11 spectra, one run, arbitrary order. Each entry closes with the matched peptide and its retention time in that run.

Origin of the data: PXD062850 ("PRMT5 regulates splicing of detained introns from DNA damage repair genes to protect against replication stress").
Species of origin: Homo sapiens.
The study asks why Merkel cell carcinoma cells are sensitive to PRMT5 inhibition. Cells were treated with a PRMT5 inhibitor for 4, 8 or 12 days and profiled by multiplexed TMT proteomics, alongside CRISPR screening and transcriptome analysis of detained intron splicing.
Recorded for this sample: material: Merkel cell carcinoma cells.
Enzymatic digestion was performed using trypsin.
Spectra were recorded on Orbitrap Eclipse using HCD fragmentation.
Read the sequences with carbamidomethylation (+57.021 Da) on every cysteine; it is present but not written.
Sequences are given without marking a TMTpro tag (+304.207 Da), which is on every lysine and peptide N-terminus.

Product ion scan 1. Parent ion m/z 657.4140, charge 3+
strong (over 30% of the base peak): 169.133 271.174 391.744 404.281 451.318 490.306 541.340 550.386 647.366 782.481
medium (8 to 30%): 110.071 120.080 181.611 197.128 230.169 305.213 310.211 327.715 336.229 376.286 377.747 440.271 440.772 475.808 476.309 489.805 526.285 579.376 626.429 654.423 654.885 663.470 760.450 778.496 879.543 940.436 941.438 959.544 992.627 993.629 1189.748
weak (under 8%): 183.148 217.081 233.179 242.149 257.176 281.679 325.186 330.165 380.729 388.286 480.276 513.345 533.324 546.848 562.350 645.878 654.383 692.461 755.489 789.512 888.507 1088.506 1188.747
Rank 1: VHIQPVITDLVK - 99%
Annotation: {"110.071": "H immonium", "169.133": "int. PV-CO", "197.128": "int. PV", "217.081": "int. TD", "242.149": "int. IQ", "271.174": "b2^2", "305.213": "tag ion", "310.211": "int. PVI", "325.186": "int. QPV", "327.715": "b3^2", "330.165": "int. ITD", "376.286": "a1", "391.744": "b4^2", "404.281": "b1", "440.271": "b5^2", "440.772": "b5^2 iso1", "451.318": "y1", "489.805": "b6^2", "513.345": "a2", "526.285": "int. PVITD", "541.340": "b2", "550.386": "y2", "626.429": "a3", "654.383": "b9^2", "654.423": "b3", "663.470": "y3", "778.496": "y4", "782.481": "b4", "992.627": "y6", "1188.747": "y8", "1189.748": "y8 iso1"}
Likely co-fragmented peptide: VENLQAVQTDFSSDPLQK [z=4] - b2 533.324, y2 579.376, b3 647.366, y3 692.461, b4 760.450, y4 789.512, b5 888.507, b6 959.544
RT: 55.0 min

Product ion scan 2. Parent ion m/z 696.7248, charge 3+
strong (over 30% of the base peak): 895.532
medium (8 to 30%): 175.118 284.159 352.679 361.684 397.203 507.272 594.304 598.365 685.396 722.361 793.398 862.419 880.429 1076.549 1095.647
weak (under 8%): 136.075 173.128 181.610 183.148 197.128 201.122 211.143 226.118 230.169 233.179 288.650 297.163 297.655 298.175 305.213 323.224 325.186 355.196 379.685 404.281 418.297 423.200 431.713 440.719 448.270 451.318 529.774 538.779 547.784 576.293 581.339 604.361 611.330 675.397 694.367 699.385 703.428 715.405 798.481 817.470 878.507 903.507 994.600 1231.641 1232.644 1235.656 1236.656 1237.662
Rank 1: SDSQASLTVPLSPQVVR - 99%
Annotation: {"173.128": "int. SL-CO", "175.118": "y1", "183.148": "int. PL-CO", "197.128": "int. VP", "201.122": "int. SL", "211.143": "int. PL", "226.118": "int. PQ", "298.175": "int. TVP", "305.213": "tag ion", "325.186": "int. PQV", "448.270": "y8^2", "507.272": "b2", "576.293": "b3-H2O", "581.339": "y5-NH3", "594.304": "b3", "598.365": "y5", "675.397": "y13-NH3^2", "685.396": "y6", "694.367": "a4", "722.361": "b4", "793.398": "b5", "798.481": "y7", "862.419": "b6-H2O", "878.507": "y8-NH3", "880.429": "b6", "895.532": "y8", "994.600": "y9", "1076.549": "b8-H2O", "1095.647": "y10"}
RT: 38.4 min

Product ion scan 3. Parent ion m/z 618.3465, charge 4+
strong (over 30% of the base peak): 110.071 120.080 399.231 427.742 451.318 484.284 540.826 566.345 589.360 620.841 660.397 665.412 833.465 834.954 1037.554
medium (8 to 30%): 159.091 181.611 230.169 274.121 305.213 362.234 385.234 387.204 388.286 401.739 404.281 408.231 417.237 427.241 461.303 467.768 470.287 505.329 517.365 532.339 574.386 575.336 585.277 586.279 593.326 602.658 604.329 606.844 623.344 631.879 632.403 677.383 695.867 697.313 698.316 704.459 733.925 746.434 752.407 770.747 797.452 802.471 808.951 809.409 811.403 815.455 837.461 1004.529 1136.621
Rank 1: GVAGAHGLLCLLSDHVDK - 99%
Annotation: {"110.071": "H immonium", "274.121": "int. LC", "305.213": "tag ion", "362.234": "b1", "387.204": "int. LLC", "399.231": "b6^2", "401.739": "y4^2", "427.742": "b7^2", "451.318": "y1", "461.303": "b2", "484.284": "b8^2", "532.339": "b3", "540.826": "b9^2", "566.345": "y2", "589.360": "b4", "602.658": "b15^3", "604.329": "y13^3", "606.844": "y8-H2O^2", "620.841": "b10^2", "632.403": "a5", "660.397": "b5", "665.412": "y3", "677.383": "b11^2", "695.867": "y9^2", "733.925": "b12^2", "752.407": "y10^2", "797.452": "b6", "802.471": "y4", "808.951": "y11^2", "834.954": "b14^2", "837.461": "y12^2", "1004.529": "y6"}
RT: 56.9 min

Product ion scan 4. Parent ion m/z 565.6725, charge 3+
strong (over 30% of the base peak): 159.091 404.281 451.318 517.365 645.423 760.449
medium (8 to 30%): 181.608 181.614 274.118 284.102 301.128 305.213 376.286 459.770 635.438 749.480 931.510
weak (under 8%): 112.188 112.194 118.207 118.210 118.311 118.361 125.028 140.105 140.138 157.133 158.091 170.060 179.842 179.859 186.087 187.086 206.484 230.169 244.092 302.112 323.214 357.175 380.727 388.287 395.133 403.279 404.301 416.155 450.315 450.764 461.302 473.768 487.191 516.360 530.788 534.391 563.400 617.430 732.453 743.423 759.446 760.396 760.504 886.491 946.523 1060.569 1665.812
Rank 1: VLQDWNALK - 99%
Annotation: {"158.091": "int. NA-CO", "159.091": "W immonium", "186.087": "int. NA", "244.092": "int. QD", "274.118": "int. DW-CO", "301.128": "int. WN", "302.112": "int. DW", "305.213": "tag ion", "357.175": "int. LQD", "376.286": "a1", "404.281": "b1", "416.155": "int. DWN", "451.318": "y1", "459.770": "y5-NH3^2", "487.191": "int. DWNA", "517.365": "b2", "617.430": "a3", "635.438": "y3", "645.423": "b3", "732.453": "y4-NH3", "743.423": "b4-NH3", "749.480": "y4", "760.449": "b4", "946.523": "b5", "1060.569": "b6"}
RT: 54.3 min

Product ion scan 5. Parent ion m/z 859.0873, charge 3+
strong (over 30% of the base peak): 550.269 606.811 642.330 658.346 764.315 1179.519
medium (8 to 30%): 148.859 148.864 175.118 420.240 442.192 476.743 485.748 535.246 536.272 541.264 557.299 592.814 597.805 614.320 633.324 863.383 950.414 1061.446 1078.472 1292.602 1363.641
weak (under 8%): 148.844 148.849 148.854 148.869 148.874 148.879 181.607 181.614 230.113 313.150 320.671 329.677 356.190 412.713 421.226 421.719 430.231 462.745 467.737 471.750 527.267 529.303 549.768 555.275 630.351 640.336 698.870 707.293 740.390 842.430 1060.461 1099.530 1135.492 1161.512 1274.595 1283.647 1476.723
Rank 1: DHTPSQELALTQSVGGDSSADR - 99%
Annotation: {"175.118": "y1", "230.113": "int. TQ", "313.150": "int. PSQ", "320.671": "b3-H2O^2", "329.677": "b3^2", "412.713": "b5-H2O^2", "420.240": "b1", "421.719": "b5^2", "430.231": "int. LTQS", "442.192": "int. PSQE", "476.743": "b6-H2O^2", "485.748": "b6^2", "529.303": "a2", "535.246": "y5", "541.264": "b7-H2O^2", "550.269": "b7^2", "555.275": "int. PSQEL", "557.299": "b2", "597.805": "b8-H2O^2", "606.811": "b8^2", "630.351": "a3", "633.324": "b9-H2O^2", "640.336": "b3-H2O", "642.330": "b9^2", "658.346": "b3", "698.870": "b10^2", "707.293": "y7", "740.390": "b11-H2O^2", "764.315": "y8", "842.430": "b5", "863.383": "y9", "950.414": "y10", "1060.461": "y11-H2O", "1061.446": "y11-NH3", "1078.472": "y11", "1099.530": "b7", "1161.512": "y12-H2O", "1179.519": "y12", "1274.595": "y13-H2O", "1283.647": "b9", "1292.602": "y13", "1363.641": "y14", "1476.723": "y15"}
RT: 13.4 min

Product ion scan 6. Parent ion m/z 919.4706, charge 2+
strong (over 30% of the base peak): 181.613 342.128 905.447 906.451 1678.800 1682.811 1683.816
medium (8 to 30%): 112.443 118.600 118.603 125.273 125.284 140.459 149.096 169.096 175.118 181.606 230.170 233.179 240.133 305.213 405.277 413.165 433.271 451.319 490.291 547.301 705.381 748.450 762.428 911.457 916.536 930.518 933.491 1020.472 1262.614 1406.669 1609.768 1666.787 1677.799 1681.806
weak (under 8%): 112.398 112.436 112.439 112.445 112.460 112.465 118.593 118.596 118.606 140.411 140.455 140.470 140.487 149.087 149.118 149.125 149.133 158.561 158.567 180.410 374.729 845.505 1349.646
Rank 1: QGSQIDQTECVIR - 99%
Annotation: {"175.118": "y1", "305.213": "tag ion", "405.277": "a1", "433.271": "b1", "490.291": "b2", "547.301": "y4", "705.381": "b4", "905.447": "y7", "906.451": "y7 iso1", "933.491": "b6", "1020.472": "y8"}
RT: 11.3 min

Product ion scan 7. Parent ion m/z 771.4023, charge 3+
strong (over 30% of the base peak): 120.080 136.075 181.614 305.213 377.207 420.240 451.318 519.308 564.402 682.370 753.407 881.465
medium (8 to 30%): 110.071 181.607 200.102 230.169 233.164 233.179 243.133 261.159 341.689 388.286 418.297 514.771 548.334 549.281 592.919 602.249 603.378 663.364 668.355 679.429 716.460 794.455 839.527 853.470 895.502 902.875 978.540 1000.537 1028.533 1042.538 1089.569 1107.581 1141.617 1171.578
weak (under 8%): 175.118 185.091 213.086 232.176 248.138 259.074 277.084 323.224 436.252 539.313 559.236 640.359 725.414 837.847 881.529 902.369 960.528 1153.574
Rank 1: DVYAQFLEM(+15.99)TDDKL - 99%
Annotation: {"120.080": "F immonium", "136.075": "Y immonium", "200.102": "int. AQ", "233.164": "int. FL-CO", "243.133": "int. LE", "259.074": "int. EM(+15.99)-H2O", "261.159": "int. FL", "277.084": "int. EM(+15.99)", "305.213": "tag ion", "420.240": "b1", "519.308": "b2", "548.334": "int. DK", "564.402": "y2", "663.364": "int. DDK", "679.429": "y3", "682.370": "b3", "725.414": "a4", "753.407": "b4", "794.455": "y4", "853.470": "a5", "881.465": "b5", "895.502": "y5", "978.540": "y6-CH4SO", "1000.537": "a6", "1028.533": "b6", "1042.538": "y6", "1107.581": "y7-CH4SO", "1141.617": "b7", "1153.574": "y7-H2O", "1171.578": "y7"}
RT: 69.7 min

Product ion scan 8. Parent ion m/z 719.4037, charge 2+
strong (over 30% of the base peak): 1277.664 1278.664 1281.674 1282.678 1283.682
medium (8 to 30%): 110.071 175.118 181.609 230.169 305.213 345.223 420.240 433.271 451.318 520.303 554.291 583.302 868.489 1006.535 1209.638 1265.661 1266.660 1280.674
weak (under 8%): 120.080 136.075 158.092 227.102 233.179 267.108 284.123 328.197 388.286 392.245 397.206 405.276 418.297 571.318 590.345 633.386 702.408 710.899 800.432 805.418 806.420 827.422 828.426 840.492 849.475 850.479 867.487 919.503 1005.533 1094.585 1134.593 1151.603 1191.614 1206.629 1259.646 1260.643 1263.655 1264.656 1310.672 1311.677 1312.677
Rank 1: QSISFPEGLR - 99%
Annotation: {"120.080": "F immonium", "158.092": "y1-NH3", "175.118": "y1", "305.213": "tag ion", "328.197": "y3-NH3", "345.223": "y3", "405.276": "a1", "433.271": "b1", "520.303": "b2", "554.291": "y5-NH3", "571.318": "y5", "633.386": "b3", "702.408": "b4-H2O", "805.418": "y7", "849.475": "b5-H2O", "867.487": "b5", "1005.533": "y9"}
RT: 30.5 min

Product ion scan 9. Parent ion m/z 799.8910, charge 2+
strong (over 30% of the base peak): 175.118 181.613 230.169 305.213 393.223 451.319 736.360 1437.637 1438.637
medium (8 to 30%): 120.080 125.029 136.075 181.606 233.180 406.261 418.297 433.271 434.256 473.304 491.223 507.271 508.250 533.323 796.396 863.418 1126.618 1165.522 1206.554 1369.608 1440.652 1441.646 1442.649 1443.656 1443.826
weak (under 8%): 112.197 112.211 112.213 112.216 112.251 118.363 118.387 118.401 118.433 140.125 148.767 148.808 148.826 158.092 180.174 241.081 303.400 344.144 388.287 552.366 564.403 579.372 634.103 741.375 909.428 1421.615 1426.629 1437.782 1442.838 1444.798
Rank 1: EWQDVEDFAR - 98%
Annotation: {"120.080": "F immonium", "158.092": "y1-NH3", "175.118": "y1", "305.213": "tag ion", "344.144": "int. DVE", "393.223": "y3", "406.261": "a1", "434.256": "b1", "491.223": "y4-NH3", "508.250": "y4", "736.360": "y6", "863.418": "b4", "1165.522": "y9", "1206.554": "b7"}
RT: 35.2 min

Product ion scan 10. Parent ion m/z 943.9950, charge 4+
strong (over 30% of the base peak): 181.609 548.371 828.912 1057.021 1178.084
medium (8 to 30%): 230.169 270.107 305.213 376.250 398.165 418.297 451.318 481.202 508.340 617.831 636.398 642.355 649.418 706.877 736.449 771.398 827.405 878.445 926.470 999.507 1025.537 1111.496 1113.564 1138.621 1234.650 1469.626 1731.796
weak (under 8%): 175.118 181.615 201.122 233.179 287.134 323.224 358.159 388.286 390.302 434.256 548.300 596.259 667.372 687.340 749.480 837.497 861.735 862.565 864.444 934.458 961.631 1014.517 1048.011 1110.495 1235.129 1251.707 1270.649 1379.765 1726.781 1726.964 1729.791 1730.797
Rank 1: ENSESKEEDVEIDIELAPGDQTSTPK - 90%
Annotation: {"270.107": "int. PGD", "305.213": "tag ion", "358.159": "int. EID", "398.165": "int. PGDQ", "434.256": "b1", "451.318": "y1", "548.300": "b2", "548.371": "y2", "617.831": "y9^2", "642.355": "b6^2", "649.418": "y3", "706.877": "b7^2", "736.449": "y4", "771.398": "b8^2", "828.912": "b9^2", "837.497": "y5", "878.445": "b10^2", "934.458": "b11-NH3^2", "999.507": "b12^2", "1048.011": "b13-H2O^2", "1057.021": "b13^2", "1113.564": "b14^2", "1178.084": "b15^2", "1234.650": "y9"}
Likely co-fragmented peptide: AYQCVVLLQGK [z=2] - y2 508.340, y3 636.398, b3 667.372, y4 749.480, b4 827.405, y5 862.565, b5 926.470, y6 961.631, b6 1025.537, b7 1138.621, b8 1251.707, b9 1379.765
RT: 42.2 min

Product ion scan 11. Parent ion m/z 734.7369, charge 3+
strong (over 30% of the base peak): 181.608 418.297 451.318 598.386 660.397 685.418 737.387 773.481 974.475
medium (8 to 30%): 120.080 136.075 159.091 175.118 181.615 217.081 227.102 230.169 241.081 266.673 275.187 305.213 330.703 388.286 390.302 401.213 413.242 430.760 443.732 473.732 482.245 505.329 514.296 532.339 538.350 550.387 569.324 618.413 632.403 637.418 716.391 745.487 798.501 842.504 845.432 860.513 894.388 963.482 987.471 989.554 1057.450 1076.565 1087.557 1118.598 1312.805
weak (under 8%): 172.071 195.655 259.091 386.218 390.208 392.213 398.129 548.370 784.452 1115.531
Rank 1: INQLSEENGDLSFK - 90%
Annotation: {"120.080": "F immonium", "172.071": "int. NG", "217.081": "int. SE", "241.081": "int. EE-H2O", "259.091": "int. EE", "305.213": "tag ion", "390.302": "a1", "418.297": "b1", "451.318": "y1", "532.339": "b2", "598.386": "y2", "632.403": "a3", "660.397": "b3", "685.418": "y3", "745.487": "a4", "773.481": "b4", "798.501": "y4", "842.504": "b5-H2O", "860.513": "b5", "989.554": "b6", "1118.598": "b7"}
RT: 41.8 min